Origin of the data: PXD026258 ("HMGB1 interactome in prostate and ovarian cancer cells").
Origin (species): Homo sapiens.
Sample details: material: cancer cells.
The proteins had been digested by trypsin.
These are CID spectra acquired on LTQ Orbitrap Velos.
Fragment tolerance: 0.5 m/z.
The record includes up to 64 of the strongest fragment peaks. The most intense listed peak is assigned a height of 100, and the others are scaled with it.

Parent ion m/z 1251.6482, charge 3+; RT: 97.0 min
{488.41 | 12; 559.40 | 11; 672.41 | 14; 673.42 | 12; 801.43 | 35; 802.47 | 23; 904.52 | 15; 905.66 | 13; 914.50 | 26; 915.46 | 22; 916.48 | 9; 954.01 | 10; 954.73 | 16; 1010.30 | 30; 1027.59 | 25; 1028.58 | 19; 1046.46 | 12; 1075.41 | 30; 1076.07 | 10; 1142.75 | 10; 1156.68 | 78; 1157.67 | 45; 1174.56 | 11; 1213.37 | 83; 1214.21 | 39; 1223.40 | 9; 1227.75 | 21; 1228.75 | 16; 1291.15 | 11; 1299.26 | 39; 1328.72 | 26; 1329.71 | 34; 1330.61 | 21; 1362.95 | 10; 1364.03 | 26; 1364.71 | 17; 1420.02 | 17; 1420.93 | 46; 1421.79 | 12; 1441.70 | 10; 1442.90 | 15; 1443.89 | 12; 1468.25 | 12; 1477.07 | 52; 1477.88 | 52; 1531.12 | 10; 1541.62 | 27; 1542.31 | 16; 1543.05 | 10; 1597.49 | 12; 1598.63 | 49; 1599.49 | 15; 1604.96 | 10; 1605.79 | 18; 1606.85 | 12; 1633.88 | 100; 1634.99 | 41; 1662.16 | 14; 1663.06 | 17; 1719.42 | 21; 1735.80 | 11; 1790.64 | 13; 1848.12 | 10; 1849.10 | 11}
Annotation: 488.41: y5, 559.40: y6 +A, 672.41: y7 +L, 801.43: y8 +E, 914.50: y9 +L, 1027.59: y10 +I, 1156.68: y11 +E, 1227.75: y12 +A, 1328.72: y13 +T, 1441.70: y14 +L, 1604.96: y15 +Y, 904.52: b18++, 954.01: b19++ +V, 1075.41: b21++ +LE, 1213.37: b23++ +YL, 1299.26: b25++ +TA, 1364.03: b26++ +E, 1477.07: b28++ +IL, 1541.62: b29++ +E, 1662.16: b32++ +LAG, 1468.25: b28-NH3++ or b28-H2O++, 802.47: y8 M+1, 1028.58: y10 M+1, 1157.67: y11 M+1, 1228.75: y12 M+1
Proposed sequence: KGN[Deamidated]YAERVGAGAPVYMAAVLEYLTAEILELAGNAAR
P(correct): 25%
Next best: KGNYAER[Deamidated]VGAGAPVYMAAVLEYLTAEILELAGNAAR - 10%; anything else - 65%
Localization is not certain.
Observed mass: 3751.923 Da